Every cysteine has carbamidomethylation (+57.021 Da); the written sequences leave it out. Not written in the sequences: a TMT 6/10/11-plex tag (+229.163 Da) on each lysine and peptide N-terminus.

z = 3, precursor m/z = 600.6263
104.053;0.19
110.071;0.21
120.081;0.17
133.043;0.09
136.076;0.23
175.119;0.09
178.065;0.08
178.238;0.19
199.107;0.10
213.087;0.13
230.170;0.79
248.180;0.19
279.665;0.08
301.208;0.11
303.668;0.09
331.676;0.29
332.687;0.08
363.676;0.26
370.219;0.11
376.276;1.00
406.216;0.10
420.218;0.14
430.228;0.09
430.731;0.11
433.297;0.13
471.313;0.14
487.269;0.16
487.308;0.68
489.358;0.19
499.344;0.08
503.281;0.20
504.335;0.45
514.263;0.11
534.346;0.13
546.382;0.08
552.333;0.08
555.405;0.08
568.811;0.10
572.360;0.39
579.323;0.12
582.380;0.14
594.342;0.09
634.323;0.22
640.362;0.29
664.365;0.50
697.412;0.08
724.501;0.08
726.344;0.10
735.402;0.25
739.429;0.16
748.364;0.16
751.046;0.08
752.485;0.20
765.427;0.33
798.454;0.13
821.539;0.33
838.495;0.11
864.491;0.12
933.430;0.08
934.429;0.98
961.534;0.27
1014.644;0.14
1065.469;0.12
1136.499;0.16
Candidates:
1) SWMNADMACQK, 99%
Modified residues: only the fixed ones
Calculated mass: 1798.8570 Da
Share of listed intensity explained: 45%
Bond coverage: 8 of 10
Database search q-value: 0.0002
Protein match: C-type lectin domain-containing protein (LOC101081885, A0ABI7VYN0)
Taxon: Felis catus
Precursor neutral mass: 1798.857 Da
Stretches of unproven order: S1-W2, A5-D6
Fragment matches:
376.276,y1
504.335,y2
664.365,y3
332.687,y3^2
735.402,y4
503.281,b2
634.323,b3
748.364,b4
934.429,b6
1065.469,b7
1136.499,b8
487.308,y2-NH3
104.053,imm M
133.043,imm C(cam)
230.170,intact tag

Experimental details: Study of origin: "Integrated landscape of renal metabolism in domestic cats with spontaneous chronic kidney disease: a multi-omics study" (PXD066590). The biological material was derived from Felis catus. Conditions of this sample: material: kidney medulla. Proteolytic enzyme: trypsin. Tandem mass spectra were obtained on Orbitrap Fusion Lumos.